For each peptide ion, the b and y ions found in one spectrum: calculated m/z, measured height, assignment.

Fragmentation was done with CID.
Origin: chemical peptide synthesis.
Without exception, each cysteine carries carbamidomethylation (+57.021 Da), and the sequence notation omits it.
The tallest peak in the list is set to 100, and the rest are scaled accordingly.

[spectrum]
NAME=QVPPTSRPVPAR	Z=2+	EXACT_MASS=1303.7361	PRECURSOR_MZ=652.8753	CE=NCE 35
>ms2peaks
228.134, 1.59 b(2)
246.156, 0.38 y(2)
325.187, 2.19 b(3)
343.209, 4.28 y(3)
348.219, 0.22 y(6) 2+
422.240, 1.32 b(4)
432.240, 2.45 b(8) 2+
442.259, 2.77 y(8) 2+
442.277, 2.77 y(4)
490.785, 3.01 y(9) 2+
523.287, 5.79 b(5)
539.312, 100.00 y(10) 2+
539.330, 100.00 y(5)
565.819, 2.11 b(11) 2+
610.320, 6.62 b(6)
695.431, 1.91 y(6)
766.421, 4.01 b(7)
782.463, 1.84 y(7)
863.473, 0.87 b(8)
883.511, 4.82 y(8)
962.542, 4.50 b(9)
980.564, 6.43 y(9)
1059.595, 1.61 b(10)
1077.616, 11.66 y(10)
1130.632, 11.82 b(11)
1176.685, 3.07 y(11)

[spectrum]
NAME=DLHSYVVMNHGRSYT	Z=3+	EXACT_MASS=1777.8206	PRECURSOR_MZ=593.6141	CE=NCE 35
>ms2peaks
227.108, 1.16 b(4) 2+
229.118, 1.65 b(2)
283.129, 1.27 y(2)
292.145, 0.65 y(5) 2+
358.174, 1.05 b(6) 2+
360.675, 8.15 y(6) 2+
366.177, 13.25 b(3)
370.161, 1.41 y(3)
407.708, 3.50 b(7) 2+
417.696, 8.37 y(7) 2+
453.209, 7.68 b(4)
473.229, 2.93 b(8) 2+
483.217, 12.43 y(8) 2+
526.262, 5.94 y(4)
530.250, 13.48 b(9) 2+
532.751, 16.04 y(9) 2+
582.285, 58.94 y(10) 2+
583.283, 21.70 y(5)
598.779, 2.93 b(10) 2+
616.273, 3.08 b(5)
627.290, 2.38 b(11) 2+
663.817, 11.40 y(11) 2+
705.341, 3.70 b(12) 2+
707.333, 100.00 y(12) 2+
715.341, 9.60 b(6)
720.342, 12.54 y(6)
748.857, 2.09 b(13) 2+
775.862, 34.28 y(13) 2+
814.409, 26.91 b(7)
830.388, 7.99 b(14) 2+
832.404, 2.16 y(14) 2+
834.385, 11.89 y(7)
945.450, 4.20 b(8)
965.426, 14.66 y(8)
1059.493, 3.72 b(9)
1064.494, 2.08 y(9)
1163.563, 0.32 y(10)
1196.552, 0.06 b(10)
1253.573, 0.02 b(11)
1326.626, 0.32 y(11)
1413.658, 0.03 y(12)

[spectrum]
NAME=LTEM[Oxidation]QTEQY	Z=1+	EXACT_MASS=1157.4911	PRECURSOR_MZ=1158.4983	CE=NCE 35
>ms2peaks
344.182, 0.91 b(3)
439.182, 0.39 y(3)
491.217, 4.23 b(4)
540.230, 1.33 y(4)
619.276, 22.67 b(5)
668.289, 9.00 y(5)
720.323, 19.60 b(6)
815.324, 15.04 y(6)
849.366, 48.02 b(7)
944.367, 8.06 y(7)
977.424, 100.00 b(8)
1045.414, 1.23 y(8)

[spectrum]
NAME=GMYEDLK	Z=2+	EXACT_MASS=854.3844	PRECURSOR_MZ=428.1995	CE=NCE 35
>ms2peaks
147.113, 1.17 y(1)
189.069, 19.80 b(2)
260.197, 7.62 y(2)
334.169, 5.90 y(5) 2+
352.133, 5.39 b(3)
375.224, 2.09 y(3)
399.689, 2.68 y(6) 2+
481.175, 0.86 b(4)
504.266, 10.19 y(4)
596.202, 6.87 b(5)
667.330, 100.00 y(5)
709.286, 1.81 b(6)
798.370, 0.04 y(6)

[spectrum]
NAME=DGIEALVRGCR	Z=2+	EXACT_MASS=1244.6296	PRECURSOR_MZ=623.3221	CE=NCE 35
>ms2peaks
175.119, 0.11 y(1)
286.140, 0.63 b(3)
324.174, 0.20 y(5) 2+
335.150, 0.33 y(2)
380.716, 0.46 y(6) 2+
392.171, 3.06 y(3)
415.182, 0.55 b(4)
416.235, 11.53 y(7) 2+
456.251, 0.19 b(9) 2+
480.756, 1.02 y(8) 2+
486.219, 1.09 b(5)
536.266, 0.31 b(10) 2+
537.298, 0.75 y(9) 2+
548.272, 1.76 y(4)
565.809, 100.00 y(10) 2+
599.304, 0.92 b(6)
647.341, 0.56 y(5)
698.372, 0.26 b(7)
760.425, 0.37 y(6)
831.462, 0.39 y(7)
854.473, 1.78 b(8)
911.495, 0.26 b(9)
960.504, 0.33 y(8)
1071.525, 2.23 b(10)
1073.588, 0.05 y(9)